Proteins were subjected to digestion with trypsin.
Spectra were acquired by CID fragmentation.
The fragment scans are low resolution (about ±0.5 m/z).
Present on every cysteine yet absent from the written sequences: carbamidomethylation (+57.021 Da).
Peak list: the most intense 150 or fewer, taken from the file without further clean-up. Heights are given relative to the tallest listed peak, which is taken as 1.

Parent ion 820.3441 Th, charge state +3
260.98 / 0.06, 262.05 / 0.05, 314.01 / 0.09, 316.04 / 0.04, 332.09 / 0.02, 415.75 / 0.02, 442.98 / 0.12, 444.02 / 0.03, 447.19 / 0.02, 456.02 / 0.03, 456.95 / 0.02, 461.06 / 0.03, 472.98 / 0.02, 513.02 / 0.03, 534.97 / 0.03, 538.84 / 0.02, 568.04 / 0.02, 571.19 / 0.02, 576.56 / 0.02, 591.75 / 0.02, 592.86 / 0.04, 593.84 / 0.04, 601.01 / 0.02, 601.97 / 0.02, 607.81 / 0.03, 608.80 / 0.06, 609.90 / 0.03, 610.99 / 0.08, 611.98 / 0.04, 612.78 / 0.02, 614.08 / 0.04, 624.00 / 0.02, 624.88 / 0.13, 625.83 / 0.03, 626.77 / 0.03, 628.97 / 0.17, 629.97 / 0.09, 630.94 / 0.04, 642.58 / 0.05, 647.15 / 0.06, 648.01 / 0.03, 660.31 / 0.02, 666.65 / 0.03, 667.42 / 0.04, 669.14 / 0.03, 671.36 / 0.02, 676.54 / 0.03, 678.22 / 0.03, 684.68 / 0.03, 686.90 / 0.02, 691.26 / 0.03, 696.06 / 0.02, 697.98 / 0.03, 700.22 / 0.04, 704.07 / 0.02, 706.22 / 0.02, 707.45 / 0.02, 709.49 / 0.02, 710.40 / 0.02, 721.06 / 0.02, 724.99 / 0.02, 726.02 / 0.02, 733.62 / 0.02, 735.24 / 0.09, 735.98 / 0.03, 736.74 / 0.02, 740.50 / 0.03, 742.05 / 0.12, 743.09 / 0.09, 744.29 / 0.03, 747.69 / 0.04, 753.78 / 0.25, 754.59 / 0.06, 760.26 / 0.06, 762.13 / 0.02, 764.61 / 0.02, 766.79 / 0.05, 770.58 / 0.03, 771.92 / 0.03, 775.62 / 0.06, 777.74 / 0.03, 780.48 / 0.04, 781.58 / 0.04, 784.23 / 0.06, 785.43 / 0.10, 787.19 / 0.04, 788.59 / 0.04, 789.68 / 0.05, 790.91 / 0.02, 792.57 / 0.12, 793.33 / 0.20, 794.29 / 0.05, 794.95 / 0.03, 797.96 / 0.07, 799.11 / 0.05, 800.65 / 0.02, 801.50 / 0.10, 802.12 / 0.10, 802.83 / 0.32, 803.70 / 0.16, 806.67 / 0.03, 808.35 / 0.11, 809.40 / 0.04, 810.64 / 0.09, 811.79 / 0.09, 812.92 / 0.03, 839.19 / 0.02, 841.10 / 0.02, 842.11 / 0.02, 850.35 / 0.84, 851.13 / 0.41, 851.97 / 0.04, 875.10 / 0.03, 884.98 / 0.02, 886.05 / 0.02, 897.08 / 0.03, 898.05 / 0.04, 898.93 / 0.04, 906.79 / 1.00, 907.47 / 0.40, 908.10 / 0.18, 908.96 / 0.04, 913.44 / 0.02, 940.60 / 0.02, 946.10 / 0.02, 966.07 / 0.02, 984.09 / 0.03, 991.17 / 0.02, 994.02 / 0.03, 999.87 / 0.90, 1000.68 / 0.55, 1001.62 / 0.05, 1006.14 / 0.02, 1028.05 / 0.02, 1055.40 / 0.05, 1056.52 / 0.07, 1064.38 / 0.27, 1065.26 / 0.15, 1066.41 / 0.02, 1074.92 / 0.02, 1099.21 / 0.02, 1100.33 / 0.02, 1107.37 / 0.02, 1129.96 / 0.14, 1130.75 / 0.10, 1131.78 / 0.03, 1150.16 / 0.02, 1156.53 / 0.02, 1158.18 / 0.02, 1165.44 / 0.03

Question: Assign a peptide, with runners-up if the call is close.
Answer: {"EAMEWLDDNQSAEKEDYEEK": 0.99}

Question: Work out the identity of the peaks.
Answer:
906.79,y15++
999.87,y16++
850.35,y14++
1064.38,y17++
753.78,y18+++
793.33,y13++
1129.96,y18++
735.24,y12++
314.01,b3-H2O

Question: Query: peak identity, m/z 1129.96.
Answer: mz=1129.96; ion=y18++; description=the last 18 residues (MEWLDDNQSAEKEDYEEK), charge 2+